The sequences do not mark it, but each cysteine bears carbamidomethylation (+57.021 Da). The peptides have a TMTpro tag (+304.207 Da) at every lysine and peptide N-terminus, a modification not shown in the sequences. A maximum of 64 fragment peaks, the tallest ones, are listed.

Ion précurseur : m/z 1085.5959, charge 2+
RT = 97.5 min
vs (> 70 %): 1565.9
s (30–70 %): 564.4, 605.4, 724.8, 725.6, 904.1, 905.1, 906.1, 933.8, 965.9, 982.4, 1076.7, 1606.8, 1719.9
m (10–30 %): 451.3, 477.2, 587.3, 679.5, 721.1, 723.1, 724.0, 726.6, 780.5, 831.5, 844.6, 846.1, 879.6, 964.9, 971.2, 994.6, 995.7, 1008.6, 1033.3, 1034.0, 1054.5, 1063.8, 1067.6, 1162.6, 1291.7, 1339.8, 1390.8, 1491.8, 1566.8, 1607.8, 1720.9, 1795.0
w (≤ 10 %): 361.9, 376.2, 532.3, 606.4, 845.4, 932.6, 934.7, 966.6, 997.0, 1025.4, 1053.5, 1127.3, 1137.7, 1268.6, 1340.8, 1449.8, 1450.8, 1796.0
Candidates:
* ATQPETTEEVTDLK - very high, 99%
Modifications: only the fixed ones
Formula: C81[13C]14H158N18[15N]4O34
Monoisotopic mass: 2169.1662 Da
Precursor error: +5.1 ppm
Protein: Shootin-1 (SHTN1, A0MZ66)
Species: Homo sapiens
Observed mass: 2169.177 Da
Residues whose order the peaks leave open: P4-E5
Ions assigned:
376.2	b1
451.3	y1
477.2	b2
564.4	y2
587.3	b3-H2O
605.4	b3
606.4	b3 isotope
679.5	y3
780.5	y4
831.5	b5
879.6	y5
932.6	b6
1008.6	y6
1076.7	prec-H2O^2+
1137.7	y7
1162.6	b8
1291.7	b9
1339.8	y9
1340.8	y9 isotope
1390.8	b10
1491.8	b11
1565.9	y11
1566.8	y11 isotope
1606.8	b12
1607.8	b12 isotope
1719.9	b13
1720.9	b13 isotope
1795.0	y13
1796.0	y13 isotope

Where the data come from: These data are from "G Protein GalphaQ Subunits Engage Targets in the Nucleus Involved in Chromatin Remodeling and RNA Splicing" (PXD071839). Derived from Homo sapiens. Sample details: strain: HEK293A; material: cells; extract: streptavidin pulldown of biotinylated proteins; multiplexed conditions: Galphaq(Q209L)-TurboID, Galphaq(wild type)-TurboID, TurboID-CaaX control. The digest was prepared with trypsin. Instrument used: Orbitrap Fusion. Fragmentation used: CID. Fragment m/z values are accurate only to about 0.5.